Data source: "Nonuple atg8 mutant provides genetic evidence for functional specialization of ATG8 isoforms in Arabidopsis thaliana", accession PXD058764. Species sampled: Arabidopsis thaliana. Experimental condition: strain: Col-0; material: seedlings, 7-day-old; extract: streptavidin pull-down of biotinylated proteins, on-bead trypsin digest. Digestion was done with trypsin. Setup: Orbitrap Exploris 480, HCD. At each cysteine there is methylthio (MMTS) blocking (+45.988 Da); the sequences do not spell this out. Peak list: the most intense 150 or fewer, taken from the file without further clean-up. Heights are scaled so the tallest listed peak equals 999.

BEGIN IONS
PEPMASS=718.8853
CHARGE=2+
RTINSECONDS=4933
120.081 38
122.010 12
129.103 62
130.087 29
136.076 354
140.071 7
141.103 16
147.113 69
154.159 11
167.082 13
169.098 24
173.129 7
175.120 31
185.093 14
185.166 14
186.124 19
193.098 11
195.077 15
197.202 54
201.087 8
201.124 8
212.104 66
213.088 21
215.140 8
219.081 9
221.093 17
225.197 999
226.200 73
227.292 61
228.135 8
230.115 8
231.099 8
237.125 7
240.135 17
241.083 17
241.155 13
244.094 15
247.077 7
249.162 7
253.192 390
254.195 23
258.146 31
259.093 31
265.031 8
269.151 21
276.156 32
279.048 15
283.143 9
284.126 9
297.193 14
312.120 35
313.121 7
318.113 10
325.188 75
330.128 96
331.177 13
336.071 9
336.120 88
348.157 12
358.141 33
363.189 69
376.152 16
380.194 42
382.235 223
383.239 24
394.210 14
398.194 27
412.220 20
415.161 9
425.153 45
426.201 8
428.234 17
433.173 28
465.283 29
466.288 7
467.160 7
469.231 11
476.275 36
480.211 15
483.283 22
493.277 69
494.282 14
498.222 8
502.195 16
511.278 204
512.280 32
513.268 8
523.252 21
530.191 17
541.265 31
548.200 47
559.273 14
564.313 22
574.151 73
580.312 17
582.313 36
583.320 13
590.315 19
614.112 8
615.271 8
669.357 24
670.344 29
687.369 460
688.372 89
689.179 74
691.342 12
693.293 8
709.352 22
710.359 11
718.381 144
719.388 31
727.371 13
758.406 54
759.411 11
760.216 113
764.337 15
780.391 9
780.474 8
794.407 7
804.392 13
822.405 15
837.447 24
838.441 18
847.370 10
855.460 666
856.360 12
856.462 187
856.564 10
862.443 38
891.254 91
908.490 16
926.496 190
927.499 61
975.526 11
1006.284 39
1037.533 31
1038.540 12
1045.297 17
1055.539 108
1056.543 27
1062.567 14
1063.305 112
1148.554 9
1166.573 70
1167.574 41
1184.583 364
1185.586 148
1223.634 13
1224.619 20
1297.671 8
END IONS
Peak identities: 225.197 a2, 855.460 y8, 687.369 y6, 253.192 b2, 1184.583 y11, 382.235 b3, 511.278 b4, 926.496 y9, 856.462 y8 isotope, 1185.586 y11 isotope, 1055.539 y10, 330.128 internal-EEA, 688.372 y6 isotope, 325.188 internal-PNI, 226.200 a2 isotope, 1166.573 y11-H2O, 363.189 y3, 147.113 y1, 493.277 internal-PAPNI, 212.104 internal-PN, 129.103 y1-H2O, 927.499 y9 isotope, 758.406 y7, 380.194 internal-PAPN, 1167.574 y11-H2O isotope, 476.275 y4, 582.313 b5, 312.120 internal-EEA-H2O, 276.156 y2, 512.280 b4 isotope, 541.265 internal-PNISE, 1037.533 y10-H2O, 258.146 y2-H2O, 259.093 internal-EE, 130.087 y1-NH3, 670.344 y6-NH3, 1056.543 y10 isotope, 837.447 y8-H2O, 169.098 internal-AP, 383.239 b3 isotope, 669.357 y6-H2O, 254.195 b2 isotope, 483.283 a4, 412.220 internal-PNIS, 590.315 y5, 240.135 internal-APA, 428.234 y8 2+, 580.312 internal-PAPNIS, 241.083 internal-EE-H2O, 141.103 internal-AP-CO, 908.490 y9-H2O, 494.282 internal-PAPNI isotope, 583.320 b5 isotope, 1038.540 y10-H2O isotope, 759.411 y7 isotope, 283.143 internal-APN, 201.087 internal-EA, 228.135 internal-NI, 201.124 internal-IS, 1297.671 y12, 231.099 internal-EE-CO, 173.129 internal-IS-CO, 313.121 internal-EEA-H2O isotope
Hits: {"[Delta:H(2)C(2)]-IIEEAPAPNISEK": "more likely than not"}
Precursor neutral mass: 1435.756 Da